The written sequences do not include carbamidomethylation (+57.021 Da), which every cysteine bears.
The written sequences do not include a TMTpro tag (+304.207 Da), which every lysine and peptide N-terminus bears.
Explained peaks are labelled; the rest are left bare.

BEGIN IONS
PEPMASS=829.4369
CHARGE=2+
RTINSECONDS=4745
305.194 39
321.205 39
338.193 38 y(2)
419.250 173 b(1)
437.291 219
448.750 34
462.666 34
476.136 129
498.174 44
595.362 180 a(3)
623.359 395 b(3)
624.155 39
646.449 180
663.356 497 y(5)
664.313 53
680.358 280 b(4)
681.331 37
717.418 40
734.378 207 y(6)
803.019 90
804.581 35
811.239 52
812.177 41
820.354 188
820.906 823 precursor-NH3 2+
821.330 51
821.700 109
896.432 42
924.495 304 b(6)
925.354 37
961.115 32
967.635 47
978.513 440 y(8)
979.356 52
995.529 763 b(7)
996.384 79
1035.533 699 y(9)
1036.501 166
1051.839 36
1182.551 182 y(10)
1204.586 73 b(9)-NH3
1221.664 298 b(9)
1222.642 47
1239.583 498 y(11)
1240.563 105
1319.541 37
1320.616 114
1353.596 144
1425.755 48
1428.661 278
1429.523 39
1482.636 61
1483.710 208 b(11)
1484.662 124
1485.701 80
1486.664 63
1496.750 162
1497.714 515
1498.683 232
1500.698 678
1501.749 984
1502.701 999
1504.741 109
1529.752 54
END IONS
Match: NGFGPFAPEVYR - near certain
Formula: C72[13C]7H113N17[15N]2O20 | Theoretical neutral mass: 1656.8585 Da | Precursor error: +0.5 ppm | Matched intensity: 47% | Protein: 4-aminobutyrate aminotransferase (KY5_5831c, A0A291QGL1) | Position in protein: 172-183 | Taxon: Streptomyces formicae | Measured neutral mass: 1656.859 Da | Order not fixed by the main ion series: P5-F6, P8-E9

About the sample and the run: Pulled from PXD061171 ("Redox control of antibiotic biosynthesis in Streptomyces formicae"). The sample analysed here came from Streptomyces formicae. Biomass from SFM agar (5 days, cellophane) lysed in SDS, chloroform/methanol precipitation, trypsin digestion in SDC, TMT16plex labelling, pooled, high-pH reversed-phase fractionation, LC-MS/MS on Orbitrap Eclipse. The sample: material: whole-cell biomass; medium: SFM agar; time: 5 days growth. Proteins were proteolysed with trypsin. The fragmentation method was CID, and the measurements were made on Orbitrap Eclipse.